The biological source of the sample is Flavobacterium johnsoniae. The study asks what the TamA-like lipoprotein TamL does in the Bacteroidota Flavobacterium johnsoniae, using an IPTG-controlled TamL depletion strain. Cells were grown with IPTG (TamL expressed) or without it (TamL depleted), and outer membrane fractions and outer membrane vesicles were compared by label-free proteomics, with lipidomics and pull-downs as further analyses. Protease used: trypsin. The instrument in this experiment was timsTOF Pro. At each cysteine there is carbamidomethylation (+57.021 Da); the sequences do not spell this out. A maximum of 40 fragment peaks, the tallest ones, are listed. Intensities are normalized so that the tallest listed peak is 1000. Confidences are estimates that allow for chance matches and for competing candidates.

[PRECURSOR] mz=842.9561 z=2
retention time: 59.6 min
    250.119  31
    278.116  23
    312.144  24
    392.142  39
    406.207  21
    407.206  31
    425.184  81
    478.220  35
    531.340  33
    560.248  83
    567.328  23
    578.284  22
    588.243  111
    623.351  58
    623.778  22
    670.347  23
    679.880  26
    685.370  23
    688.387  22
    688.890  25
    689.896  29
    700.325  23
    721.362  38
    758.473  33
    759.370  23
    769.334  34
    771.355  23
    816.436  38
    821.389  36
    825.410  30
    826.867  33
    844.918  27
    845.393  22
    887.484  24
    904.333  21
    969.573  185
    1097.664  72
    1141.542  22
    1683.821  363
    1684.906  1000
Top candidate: FYNYKPNNIALSLK - fairly confident
Calculated monoisotopic mass: 1683.8984 Da | Backbone bonds with an ion: 5 of 13 | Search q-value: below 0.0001 | Order not fixed by the main ion series: F1-N3, P6-N7, N8-I9, A10-K14
Annotated peaks: 425.184 (b3); 531.340 (y5); 560.248 (a4); 588.243 (b4); 758.473 (y7); 969.573 (y9); 1097.664 (y10); 1684.906 (parent)